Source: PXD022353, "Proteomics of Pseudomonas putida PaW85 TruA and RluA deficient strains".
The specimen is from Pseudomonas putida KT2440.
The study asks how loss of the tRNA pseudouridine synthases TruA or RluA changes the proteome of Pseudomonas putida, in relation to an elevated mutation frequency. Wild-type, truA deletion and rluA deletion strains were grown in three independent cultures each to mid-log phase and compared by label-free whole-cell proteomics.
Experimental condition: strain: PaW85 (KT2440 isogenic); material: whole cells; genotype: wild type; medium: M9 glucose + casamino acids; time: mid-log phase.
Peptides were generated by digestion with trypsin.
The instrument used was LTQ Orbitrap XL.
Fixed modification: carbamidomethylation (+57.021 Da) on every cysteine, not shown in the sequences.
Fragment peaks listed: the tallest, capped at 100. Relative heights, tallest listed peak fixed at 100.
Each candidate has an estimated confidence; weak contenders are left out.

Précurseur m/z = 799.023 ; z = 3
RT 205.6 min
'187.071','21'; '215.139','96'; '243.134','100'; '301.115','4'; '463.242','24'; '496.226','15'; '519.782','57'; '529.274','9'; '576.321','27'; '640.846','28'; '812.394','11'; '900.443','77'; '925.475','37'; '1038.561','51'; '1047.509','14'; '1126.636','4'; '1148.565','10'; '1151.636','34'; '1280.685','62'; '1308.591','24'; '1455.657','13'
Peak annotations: 243.134 b2 | 215.139 a2 | 900.443 y8 | 1308.591 y11 | 496.226 y4 | 1047.509 y9 | 1455.657 y12 | 1148.565 y10 | 301.115 int. AGGD
Call: LEAGGDYSFFCTFPGHISMMK
Conf.: 0.90
Not ruled out: none
Theoretical neutral mass: 2394.0483 Da
Explained intensity: 49%
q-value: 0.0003
Protein's organism: Pseudomonas putida
Observed mass: 2394.047 Da